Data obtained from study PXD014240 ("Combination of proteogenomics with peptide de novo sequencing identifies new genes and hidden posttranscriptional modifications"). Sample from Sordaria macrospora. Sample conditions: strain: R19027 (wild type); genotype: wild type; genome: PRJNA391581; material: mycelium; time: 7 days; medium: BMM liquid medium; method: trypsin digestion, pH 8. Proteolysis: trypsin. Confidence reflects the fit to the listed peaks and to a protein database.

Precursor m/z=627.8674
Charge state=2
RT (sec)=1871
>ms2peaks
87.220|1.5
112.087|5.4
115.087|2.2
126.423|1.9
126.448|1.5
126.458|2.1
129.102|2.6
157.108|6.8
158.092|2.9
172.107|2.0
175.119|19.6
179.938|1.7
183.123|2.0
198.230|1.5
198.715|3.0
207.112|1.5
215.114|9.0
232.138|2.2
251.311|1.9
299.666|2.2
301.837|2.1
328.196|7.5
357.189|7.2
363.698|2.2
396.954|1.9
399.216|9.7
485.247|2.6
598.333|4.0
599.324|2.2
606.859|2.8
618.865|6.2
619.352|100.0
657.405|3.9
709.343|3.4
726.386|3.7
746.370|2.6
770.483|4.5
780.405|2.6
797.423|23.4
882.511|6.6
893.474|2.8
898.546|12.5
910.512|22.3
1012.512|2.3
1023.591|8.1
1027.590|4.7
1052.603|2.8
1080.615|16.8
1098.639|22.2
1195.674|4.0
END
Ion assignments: 175.119 y1, 232.138 y2, 657.405 y6, 770.483 y7, 898.546 y8, 1027.590 y9, 1098.639 y10, 357.189 b3, 485.247 b4, 598.333 b5, 299.666 b5++, 726.386 b6, 363.698 b6++, 797.423 b7, 399.216 b7++, 910.512 b8, 1023.591 b9, 1080.615 b10, 157.108 y1-H2O, 158.092 y1-NH3, 215.114 y2-NH3, 328.196 y3-NH3, 780.405 b7-NH3, 893.474 b8-NH3, 882.511 a8, 618.865 precursor-H2O++, 619.352 precursor-NH3++, 112.087 immonium R-NH3
Leading candidate: RAEQLQAIIGR (very strong, 99%)
Molecular formula: C53H95N19O16
Error: -0.1 ppm
Matched intensity: 87%
Order taken from the database: none